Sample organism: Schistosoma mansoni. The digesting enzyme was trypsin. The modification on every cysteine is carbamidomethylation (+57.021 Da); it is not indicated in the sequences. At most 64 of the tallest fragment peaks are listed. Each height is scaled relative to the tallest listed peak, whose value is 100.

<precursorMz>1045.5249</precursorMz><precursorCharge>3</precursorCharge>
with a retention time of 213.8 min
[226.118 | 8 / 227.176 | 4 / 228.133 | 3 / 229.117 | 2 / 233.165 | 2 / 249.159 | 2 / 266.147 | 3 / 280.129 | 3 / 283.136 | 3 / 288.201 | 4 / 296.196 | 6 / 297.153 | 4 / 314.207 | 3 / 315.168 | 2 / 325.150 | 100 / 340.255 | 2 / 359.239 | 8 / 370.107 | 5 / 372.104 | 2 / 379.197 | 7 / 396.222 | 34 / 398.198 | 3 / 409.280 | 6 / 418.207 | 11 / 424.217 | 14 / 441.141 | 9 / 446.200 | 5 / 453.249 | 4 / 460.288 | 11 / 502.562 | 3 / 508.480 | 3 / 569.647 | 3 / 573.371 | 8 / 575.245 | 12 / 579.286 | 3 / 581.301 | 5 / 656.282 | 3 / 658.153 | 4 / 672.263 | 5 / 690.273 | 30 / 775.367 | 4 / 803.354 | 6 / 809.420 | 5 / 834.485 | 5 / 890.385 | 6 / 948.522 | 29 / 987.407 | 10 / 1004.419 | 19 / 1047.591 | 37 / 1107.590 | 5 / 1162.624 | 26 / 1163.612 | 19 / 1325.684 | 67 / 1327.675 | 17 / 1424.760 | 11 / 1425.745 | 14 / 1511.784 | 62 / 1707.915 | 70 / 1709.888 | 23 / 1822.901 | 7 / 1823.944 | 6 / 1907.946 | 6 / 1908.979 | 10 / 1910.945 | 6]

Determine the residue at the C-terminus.
Residue: arginine (R).

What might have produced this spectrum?
(-17.03)-QVNVPGAGYEDLSNPVSVYDVNNFLTALR, probability 0.90

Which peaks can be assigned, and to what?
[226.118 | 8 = int PGA / 227.176 | 4 = ? / 228.133 | 3 = ? / 229.117 | 2 = int DL / 233.165 | 2 = ? / 249.159 | 2 = ? / 266.147 | 3 = ? / 280.129 | 3 = ? / 283.136 | 3 = ? / 288.201 | 4 = y2 / 296.196 | 6 = ? / 297.153 | 4 = a3 / 314.207 | 3 = ? / 315.168 | 2 = int LSN / 325.150 | 100 = b3 / 340.255 | 2 = ? / 359.239 | 8 = y3 / 370.107 | 5 = ? / 372.104 | 2 = ? / 379.197 | 7 = ? / 396.222 | 34 = a4 / 398.198 | 3 = ? / 409.280 | 6 = ? / 418.207 | 11 = ? / 424.217 | 14 = b4 / 441.141 | 9 = ? / 446.200 | 5 = int PGAGY / 453.249 | 4 = ? / 460.288 | 11 = y4 / 502.562 | 3 = ? / 508.480 | 3 = ? / 569.647 | 3 = ? / 573.371 | 8 = y5 / 575.245 | 12 = int PGAGYE / 579.286 | 3 = ? / 581.301 | 5 = ? / 656.282 | 3 = ? / 658.153 | 4 = ? / 672.263 | 5 = ? / 690.273 | 30 = ? / 775.367 | 4 = ? / 803.354 | 6 = ? / 809.420 | 5 = ? / 834.485 | 5 = y7 / 890.385 | 6 = ? / 948.522 | 29 = y8 / 987.407 | 10 = ? / 1004.419 | 19 = ? / 1047.591 | 37 = y9 / 1107.590 | 5 = ? / 1162.624 | 26 = y10 / 1163.612 | 19 = ? / 1325.684 | 67 = y11 / 1327.675 | 17 = ? / 1424.760 | 11 = y12 / 1425.745 | 14 = ? / 1511.784 | 62 = y13 / 1707.915 | 70 = y15 / 1709.888 | 23 = ? / 1822.901 | 7 = ? / 1823.944 | 6 = ? / 1907.946 | 6 = ? / 1908.979 | 10 = y17 / 1910.945 | 6 = ?]

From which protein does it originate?
HSac2 domain-containing protein (G4VTM0), residues 184 to 212.